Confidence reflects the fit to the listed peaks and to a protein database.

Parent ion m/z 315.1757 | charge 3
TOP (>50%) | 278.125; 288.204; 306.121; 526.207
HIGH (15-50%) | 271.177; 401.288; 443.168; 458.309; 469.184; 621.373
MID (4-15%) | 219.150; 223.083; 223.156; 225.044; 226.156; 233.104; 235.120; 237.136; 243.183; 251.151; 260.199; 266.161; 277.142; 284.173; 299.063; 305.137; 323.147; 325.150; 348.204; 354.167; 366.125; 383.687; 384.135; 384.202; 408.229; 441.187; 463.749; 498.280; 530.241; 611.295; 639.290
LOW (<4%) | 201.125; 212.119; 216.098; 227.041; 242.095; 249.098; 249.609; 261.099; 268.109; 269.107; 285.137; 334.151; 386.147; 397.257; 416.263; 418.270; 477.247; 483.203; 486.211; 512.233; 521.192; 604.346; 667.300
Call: QH[Carbamidomethyl]YGLIR
Estimated probability: 90%
Calculated mass: 942.5035 Da | Share of listed intensity explained: 54% | Organism: Galleria mellonella
Labelled peaks: 288.204 y2+, 401.288 y3+, 458.309 y4+, 621.373 y5+, 408.229 y6++, 323.147 b2+, 486.211 b3+, 271.177 y2-NH3+, 604.346 y5-NH3+, 305.137 b2-H2O+, 306.121 b2-NH3+, 469.184 b3-NH3+, 526.207 b4-NH3+, 639.290 b5-NH3+

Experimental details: The sample was prepared from Galleria mellonella. Experimental condition: material: saliva; time: larva; medium: beeswax. Cleaved with trypsin. Acquisition was done on Q Exactive HF.